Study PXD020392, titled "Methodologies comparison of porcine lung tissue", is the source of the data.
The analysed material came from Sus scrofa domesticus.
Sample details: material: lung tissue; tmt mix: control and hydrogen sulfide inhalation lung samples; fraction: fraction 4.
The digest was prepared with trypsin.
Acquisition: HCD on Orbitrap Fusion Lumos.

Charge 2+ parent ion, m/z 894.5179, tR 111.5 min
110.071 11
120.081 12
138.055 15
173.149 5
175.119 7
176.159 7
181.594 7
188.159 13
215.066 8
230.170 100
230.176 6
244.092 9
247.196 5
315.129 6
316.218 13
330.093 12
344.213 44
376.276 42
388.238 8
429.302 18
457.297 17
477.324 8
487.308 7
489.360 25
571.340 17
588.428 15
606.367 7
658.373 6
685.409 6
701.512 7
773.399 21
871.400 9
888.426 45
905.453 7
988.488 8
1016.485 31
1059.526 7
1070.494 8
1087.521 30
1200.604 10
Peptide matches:
* (tmt)-NLNSDDQAIVLK(tmt) [near certain, 99%]
Chemical formula: C72[13C]8H136N18[15N]2O25 | Theoretical neutral mass: 1787.0195 Da | Explained intensity: 77% | Neutral mass: 1787.021 Da | Stretches of unproven order: none
Interpreted peaks: 230.17 [cleaved tag], 244.09 [internal DQ], 315.13 [internal DQA], 316.22 [a_1], 344.21 [b_1], 376.28 [y_1], 429.30 [a_2], 457.30 [b_2], 489.36 [y_2], 571.34 [b_3], 588.43 [y_3], 658.37 [b_4], 701.51 [y_4], 773.40 [b_5], 871.40 [b_6-NH3], 888.43 [b_6], 988.49 [a_7], 1016.49 [b_7], 1059.53 [a_8], 1070.49 [b_8-NH3], 1087.52 [b_8], 1200.60 [b_9]